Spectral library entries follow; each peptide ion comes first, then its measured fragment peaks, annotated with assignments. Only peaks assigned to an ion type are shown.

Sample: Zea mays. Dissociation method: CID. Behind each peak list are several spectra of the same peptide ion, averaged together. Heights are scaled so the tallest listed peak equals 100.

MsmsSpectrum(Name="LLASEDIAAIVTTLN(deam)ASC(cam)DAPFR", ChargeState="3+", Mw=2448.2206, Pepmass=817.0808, data=[(419.234,44,"y3"),(490.269,28,"y4"),(742.388,21,"b7"),(765.319,31,"y6"),(813.425,27,"b8"),(852.353,60,"y7"),(884.461,76,"b9"),(923.389,35,"y8"),(997.546,35,"b10"),(1038.419,100,"y9"),(1151.496,31,"y10")])
Conf.: 99%

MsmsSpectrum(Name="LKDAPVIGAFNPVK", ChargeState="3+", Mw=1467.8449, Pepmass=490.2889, data=[(343.227,14,"y3"),(428.243,14,"b4"),(457.271,13,"y4"),(525.295,13,"b5"),(604.336,17,"y5"),(606.349,4,"b6-18"),(675.372,12,"y6"),(709.457,3,"a7"),(732.394,100,"y7"),(737.444,5,"b7"),(845.476,21,"y8"),(865.498,3,"b9")])
Conf.: 99%

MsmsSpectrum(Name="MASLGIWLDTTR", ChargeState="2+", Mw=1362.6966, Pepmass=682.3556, data=[(329.174,14,"int(ASLG)"),(377.210,11,"y3"),(385.181,11,"b4-18"),(460.220,13,"b5"),(492.234,9,"y4"),(605.318,48,"y5"),(606.329,9,"y5+i"),(791.394,77,"y6"),(904.479,21,"y7"),(961.497,100,"y8"),(1074.580,8,"y9"),(1075.582,11,"y9+i"),(1161.616,23,"y10")])
Conf.: 99%

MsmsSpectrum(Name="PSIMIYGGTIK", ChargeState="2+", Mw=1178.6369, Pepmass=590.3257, data=[(298.171,18,"b3"),(408.195,11,"int(MIY)"),(475.278,51,"y5"),(542.294,17,"b5"),(638.342,72,"y6"),(751.424,79,"y7"),(882.465,100,"y8"),(902.429,11,"b9-18"),(995.542,34,"y9"),(1082.573,64,"y10"),(1083.562,26,"y10+i")])
Conf.: 99%

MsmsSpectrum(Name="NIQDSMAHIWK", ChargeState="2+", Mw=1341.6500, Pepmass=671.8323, data=[(333.190,31,"y2"),(356.178,19,"b3"),(427.169,16,"int(SMAH)"),(558.262,25,"b5"),(583.337,26,"y4"),(654.367,51,"y5"),(855.411,19,"y7-17"),(872.431,39,"y7"),(970.423,17,"y8-17"),(987.473,54,"y8"),(988.463,47,"y8+i"),(1098.477,54,"y9-17"),(1115.510,100,"y9")])
Conf.: 99%